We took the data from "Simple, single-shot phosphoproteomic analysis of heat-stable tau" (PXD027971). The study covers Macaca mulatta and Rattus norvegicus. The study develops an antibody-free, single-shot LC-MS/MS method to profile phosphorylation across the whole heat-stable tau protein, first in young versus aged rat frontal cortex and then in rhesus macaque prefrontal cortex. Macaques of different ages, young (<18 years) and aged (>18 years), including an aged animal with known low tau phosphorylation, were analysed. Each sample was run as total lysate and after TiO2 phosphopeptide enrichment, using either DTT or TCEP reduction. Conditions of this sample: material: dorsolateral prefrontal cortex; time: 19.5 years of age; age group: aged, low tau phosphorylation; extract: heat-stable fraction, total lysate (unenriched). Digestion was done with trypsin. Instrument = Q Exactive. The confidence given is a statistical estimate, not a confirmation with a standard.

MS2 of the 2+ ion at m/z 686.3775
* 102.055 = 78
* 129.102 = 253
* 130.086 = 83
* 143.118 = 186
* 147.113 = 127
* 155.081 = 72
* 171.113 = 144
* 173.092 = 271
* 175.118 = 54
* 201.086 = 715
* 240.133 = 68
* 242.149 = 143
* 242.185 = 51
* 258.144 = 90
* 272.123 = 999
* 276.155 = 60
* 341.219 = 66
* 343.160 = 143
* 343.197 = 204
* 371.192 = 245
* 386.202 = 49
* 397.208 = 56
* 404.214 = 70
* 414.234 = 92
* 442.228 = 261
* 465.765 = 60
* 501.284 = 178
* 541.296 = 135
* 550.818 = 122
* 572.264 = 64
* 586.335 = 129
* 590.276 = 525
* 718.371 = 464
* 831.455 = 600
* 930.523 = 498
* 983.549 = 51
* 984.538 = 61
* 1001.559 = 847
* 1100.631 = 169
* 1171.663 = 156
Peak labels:
102.055 immonium E
129.102 y1-H2O
130.086 y1-NH3
143.118 a2
147.113 y1
171.113 b2
258.144 y2-H2O
276.155 y2
343.197 a4
371.192 b4
386.202 y3-H2O
404.214 y3
501.284 y8 2+
983.549 y8-H2O
984.538 y8-NH3
1001.559 y8
Best candidate: GLEANKLELQEK (0.85)
Monoisotopic mass: 1370.7405 Da | Precursor mass error: -0.1 ppm | Intensity explained: 32% | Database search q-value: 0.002 | Measured neutral mass: 1370.740 Da | Residues whose order the peaks leave open: G1-L2, E3-A4, N5-L9